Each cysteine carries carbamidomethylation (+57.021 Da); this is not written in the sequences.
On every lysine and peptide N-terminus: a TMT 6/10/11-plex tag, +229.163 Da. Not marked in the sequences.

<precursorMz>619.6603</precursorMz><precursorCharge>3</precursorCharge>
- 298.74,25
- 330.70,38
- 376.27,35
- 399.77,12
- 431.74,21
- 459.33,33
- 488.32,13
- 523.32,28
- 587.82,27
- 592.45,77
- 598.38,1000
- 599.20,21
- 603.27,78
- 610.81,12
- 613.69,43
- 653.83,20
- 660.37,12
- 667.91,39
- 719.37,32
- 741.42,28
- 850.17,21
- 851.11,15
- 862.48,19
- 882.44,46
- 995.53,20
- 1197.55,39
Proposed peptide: MLSSAYISDHM[+15.9949]K
Reliability: near certain
PTMs: oxidation on M11 | Monoisotopic mass: 1855.9578 Da | Precursor error: +0.7 ppm | Explained intensity: 23% | Cleavages seen: 6 of 11 | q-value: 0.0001 | Measured neutral mass: 1855.959 Da
Fragment ions: 882.44 = b6+; 613.69 = prec-H2O+++; 1197.55 = b9+; 667.91 = b10++; 330.70 = y3++; 376.27 = y1+; 719.37 = b5+; 741.42 = b11++; 523.32 = y2+; 431.74 = y5++; 995.53 = b7+; 862.48 = y5+; 660.37 = y3+

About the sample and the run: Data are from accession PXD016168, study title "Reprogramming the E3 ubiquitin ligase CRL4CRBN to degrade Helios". The biological material was derived from Homo sapiens. Recorded for this sample: run type: fraction series; strain: Jurkat; material: cells; health: T-cell acute lymphoblastic leukemia cell line; time: 4 hours; tmt channels: vehicle (DMSO) x3, ALV1 1 µM, ALV2 1 µM; fraction: 6. Protease for the digest: trypsin. The mass spectrometer used was Orbitrap Fusion Lumos, with CID as the fragmentation method. Fragments were measured at unit resolution, so match them within 0.5 m/z.